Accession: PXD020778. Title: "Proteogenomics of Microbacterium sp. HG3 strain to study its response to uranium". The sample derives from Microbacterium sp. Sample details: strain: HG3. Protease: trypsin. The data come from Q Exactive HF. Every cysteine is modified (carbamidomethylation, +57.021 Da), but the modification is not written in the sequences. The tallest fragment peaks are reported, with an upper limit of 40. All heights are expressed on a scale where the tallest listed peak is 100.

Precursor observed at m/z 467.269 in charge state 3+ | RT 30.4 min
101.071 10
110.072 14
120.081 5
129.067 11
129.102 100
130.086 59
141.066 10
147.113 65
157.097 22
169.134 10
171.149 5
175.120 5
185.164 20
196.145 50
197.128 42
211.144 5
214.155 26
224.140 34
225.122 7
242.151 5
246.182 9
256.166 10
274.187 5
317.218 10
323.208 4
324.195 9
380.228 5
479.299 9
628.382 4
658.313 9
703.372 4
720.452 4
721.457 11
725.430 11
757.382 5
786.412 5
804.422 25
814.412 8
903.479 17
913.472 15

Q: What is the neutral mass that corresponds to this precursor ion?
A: Neutral mass: 1398.785 Da; formula: (m/z − 1.00728) × 3.

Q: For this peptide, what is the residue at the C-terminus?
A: K, lysine.

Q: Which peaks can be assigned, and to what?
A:
- 101.071: a1
- 129.102: y1-H2O
- 130.086: y1-NH3
- 147.113: y1
- 157.097: internal VG
- 214.155: a2
- 224.140: b2-H2O
- 225.122: b2-NH3
- 242.151: b2
- 246.182: y2
- 256.166: internal VGV
- 317.218: y3
- 323.208: b3-H2O
- 324.195: b3-NH3
- 380.228: b4-H2O
- 479.299: b5-H2O
- 703.372: y6
- 786.412: y7-H2O
- 804.422: y7
- 903.479: y8

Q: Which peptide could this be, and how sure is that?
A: QLVGVVTDRDAVK 99%

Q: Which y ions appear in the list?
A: y1, y2, y3, y6, y7 and y8.

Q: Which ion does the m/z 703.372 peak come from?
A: Ion: y6. m/z: 703.372. Corresponds to the last 6 residues (DRDAVK), charge 1+.

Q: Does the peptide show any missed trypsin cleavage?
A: Missed after R9; count 1.

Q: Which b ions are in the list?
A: b2.